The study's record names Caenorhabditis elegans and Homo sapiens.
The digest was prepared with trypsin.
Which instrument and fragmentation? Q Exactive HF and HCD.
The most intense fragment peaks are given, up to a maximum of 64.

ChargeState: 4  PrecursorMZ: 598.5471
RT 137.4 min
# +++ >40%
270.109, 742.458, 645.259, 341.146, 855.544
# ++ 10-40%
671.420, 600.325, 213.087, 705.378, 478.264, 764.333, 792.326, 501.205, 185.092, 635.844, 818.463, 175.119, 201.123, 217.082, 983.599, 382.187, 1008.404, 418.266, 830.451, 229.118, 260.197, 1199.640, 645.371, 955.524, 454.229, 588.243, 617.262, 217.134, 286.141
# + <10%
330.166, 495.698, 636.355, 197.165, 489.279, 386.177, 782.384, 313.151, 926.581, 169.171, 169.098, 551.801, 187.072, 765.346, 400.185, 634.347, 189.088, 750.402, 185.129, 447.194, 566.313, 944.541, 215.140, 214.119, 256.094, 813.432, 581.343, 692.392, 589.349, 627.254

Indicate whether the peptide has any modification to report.
Nope.

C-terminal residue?
The residue is lysine (K).

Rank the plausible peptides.
- RNDDSGFTDLAPFHIATDASLK, probability 99%

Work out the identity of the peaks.
y(2) at 260.197, y(4) at 418.266, y(6) at 634.347, y(7) at 705.378, y(8) at 818.463, y(9) at 955.524, y(9)^2+ at 478.264, y(10)^2+ at 551.801, y(11) at 1199.640, y(11)^2+ at 600.325, y(12)^2+ at 635.844, y(13)^2+ at 692.392, b(3) at 386.177, b(4) at 501.205, b(5) at 588.243, b(6) at 645.259, b(7) at 792.326, b(8)^2+ at 447.194, b(9) at 1008.404, y(4)-NH3^2+ at 201.123, b(6)-H2O at 627.254, b(9)-H2O^2+ at 495.698, a(6) at 617.262, a(7) at 764.333, int(TDL) at 330.166, int(PFH) at 382.187, int(PFHIA) at 566.313